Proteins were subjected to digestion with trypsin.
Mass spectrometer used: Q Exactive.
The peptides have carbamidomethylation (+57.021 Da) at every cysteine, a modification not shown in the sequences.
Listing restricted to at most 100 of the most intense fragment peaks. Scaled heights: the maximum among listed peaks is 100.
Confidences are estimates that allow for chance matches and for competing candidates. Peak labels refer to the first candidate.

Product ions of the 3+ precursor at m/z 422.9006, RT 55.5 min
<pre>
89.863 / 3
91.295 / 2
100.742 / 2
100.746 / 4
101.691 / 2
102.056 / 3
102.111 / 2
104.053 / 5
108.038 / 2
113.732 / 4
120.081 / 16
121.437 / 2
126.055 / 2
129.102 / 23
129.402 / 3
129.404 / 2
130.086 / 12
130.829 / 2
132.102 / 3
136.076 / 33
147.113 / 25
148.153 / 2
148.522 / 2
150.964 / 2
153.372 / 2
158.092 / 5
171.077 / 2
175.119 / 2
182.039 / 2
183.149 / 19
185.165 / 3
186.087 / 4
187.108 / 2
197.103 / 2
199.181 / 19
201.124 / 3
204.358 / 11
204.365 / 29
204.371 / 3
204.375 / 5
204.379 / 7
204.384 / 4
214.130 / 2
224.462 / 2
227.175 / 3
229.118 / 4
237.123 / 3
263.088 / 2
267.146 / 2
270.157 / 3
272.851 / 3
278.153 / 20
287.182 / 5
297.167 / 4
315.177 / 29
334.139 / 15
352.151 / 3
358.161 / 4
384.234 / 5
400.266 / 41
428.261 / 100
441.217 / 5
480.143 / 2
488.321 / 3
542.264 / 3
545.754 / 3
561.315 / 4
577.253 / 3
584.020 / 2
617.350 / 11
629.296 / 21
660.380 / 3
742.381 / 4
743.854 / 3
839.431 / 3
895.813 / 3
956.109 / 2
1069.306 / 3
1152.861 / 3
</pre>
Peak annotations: b(4) 428.261, a(4) 400.266, immonium Y 136.076, b(3) 315.177, y(1) 147.113, y(1)-H2O 129.102, y(5) 629.296, y(2) 278.153, STY-H2O internal 334.139, y(1)-NH3 130.086, a(3) 287.182, immonium M 104.053, b(3)^2+ 158.092, y(3) 441.217, y(6) 742.381, b(3)-H2O 297.167, LS internal 201.124, STY internal 352.151, y(4) 542.264, y(7) 839.431, b(2) 214.130, b(2)-NH3 197.103
Putative peptide: RGTIPLSTYMK, 99%
Calculated mass: 1265.6802 Da
Matched intensity: 59%
Bond coverage: 9 of 10
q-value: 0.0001
Stretches of unproven order: R1-G2